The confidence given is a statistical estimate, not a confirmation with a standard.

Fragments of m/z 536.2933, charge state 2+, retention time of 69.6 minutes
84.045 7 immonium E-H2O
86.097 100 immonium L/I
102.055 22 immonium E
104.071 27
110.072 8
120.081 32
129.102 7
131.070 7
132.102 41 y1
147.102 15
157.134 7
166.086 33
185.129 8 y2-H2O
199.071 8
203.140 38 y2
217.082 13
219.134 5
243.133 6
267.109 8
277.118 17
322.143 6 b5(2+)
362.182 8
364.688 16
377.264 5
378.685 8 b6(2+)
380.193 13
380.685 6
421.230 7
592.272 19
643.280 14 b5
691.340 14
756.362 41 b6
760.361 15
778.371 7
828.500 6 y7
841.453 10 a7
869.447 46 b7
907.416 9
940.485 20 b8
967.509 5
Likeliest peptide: NEQRDILAL
Estimated probability: 99%
Other candidates: n/a
Mods: none; Chemical formula: C45H78N14O16; Theoretical neutral mass: 1070.5720 Da; Mass error: +0.0 ppm; Backbone bonds with an ion: 5 of 8; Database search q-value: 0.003; Protein: THAP domain-containing protein 11 (THAP11, Q96EK4); Location: 262-270; Taxon: Homo sapiens; Neutral mass: 1070.572 Da; Order not fixed by the main ion series: N1-E2, Q3-D5

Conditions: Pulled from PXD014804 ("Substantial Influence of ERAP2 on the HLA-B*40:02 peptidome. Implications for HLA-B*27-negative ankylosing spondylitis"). Material from Homo sapiens was analysed. Recorded for this sample: strain: HMy2.C1R transfected with HLA-B*40:02; material: B lymphoblastoid cells; extract: HLA class I-bound peptides (W6/32 immunoaffinity, acid elution). Digestion protocol: none (no protease). Instrument: Q Exactive; fragmentation: HCD.